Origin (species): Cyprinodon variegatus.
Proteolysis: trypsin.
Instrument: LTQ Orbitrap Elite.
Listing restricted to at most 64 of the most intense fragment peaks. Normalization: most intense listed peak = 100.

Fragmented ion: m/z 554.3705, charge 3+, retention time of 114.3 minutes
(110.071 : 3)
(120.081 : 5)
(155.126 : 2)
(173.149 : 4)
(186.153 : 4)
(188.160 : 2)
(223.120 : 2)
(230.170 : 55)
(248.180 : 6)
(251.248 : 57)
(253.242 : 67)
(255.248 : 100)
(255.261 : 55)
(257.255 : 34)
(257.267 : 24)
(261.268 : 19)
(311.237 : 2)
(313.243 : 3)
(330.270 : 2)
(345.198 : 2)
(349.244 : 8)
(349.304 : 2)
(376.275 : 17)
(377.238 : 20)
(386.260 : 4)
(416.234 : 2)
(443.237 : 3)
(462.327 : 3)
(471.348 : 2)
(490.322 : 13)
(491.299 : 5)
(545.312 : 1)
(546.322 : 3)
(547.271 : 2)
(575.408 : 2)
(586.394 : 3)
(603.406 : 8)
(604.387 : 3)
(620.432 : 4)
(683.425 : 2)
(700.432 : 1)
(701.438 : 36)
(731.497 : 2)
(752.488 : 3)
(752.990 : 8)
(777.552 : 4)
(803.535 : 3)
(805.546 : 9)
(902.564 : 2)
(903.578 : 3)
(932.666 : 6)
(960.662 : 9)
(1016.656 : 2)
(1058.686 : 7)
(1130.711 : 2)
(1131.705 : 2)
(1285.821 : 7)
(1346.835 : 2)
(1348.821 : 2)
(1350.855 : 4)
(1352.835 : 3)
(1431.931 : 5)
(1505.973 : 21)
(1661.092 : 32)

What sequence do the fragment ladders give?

The precursor at m/z 554.3705, charge 3+, has a neutral mass of 1660.090 Da.

y series, reading in from the C-terminus, initial value water plus a proton (19.018):
y1 376.275: +357.257 = K(+229.16)
y2 491.299: +115.024 = D
y3 604.387: +113.088 = L/I
y4 701.438: +97.051 = P
y5 1058.686: +357.248 = K(+229.16)
How far from the last y ion to MH+? 602.41 = an unassigned stretch

With a proton (1.007) as the starting point, the b ladder from the N-terminus reads:
b1 377.238: +376.231 = F with the terminal +229.16
b2 490.322: +113.084 = L/I
b3 603.406: +113.084 = L/I
b4 960.662: +357.256 = K(+229.16)
b 1285.821: +325.159 = an unassigned stretch
From: last b ion; to: whole peptide (MH+ - H2O); difference: 357.27 = K(+229.16)

It matches [+229.1629]-FIIK[+229.1629]PIDK[+229.1629], which is 1660.090 Da by calculation. These steps cannot tell L from I.

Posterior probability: 99%
Fragment assignments: F immonium (120.081) | tag ion (230.170) | a1 (349.244) | y1 (376.275) | b1 (377.238) | a2 (462.327) | b2 (490.322) | y2 (491.299) | a3 (575.408) | y6++ (586.394) | b3 (603.406) | y3 (604.387) | y4-H2O (683.425) | y4 (701.438) | a4 (932.666) | b4 (960.662) | y5 (1058.686) | b7 (1285.821) | prec (1661.092)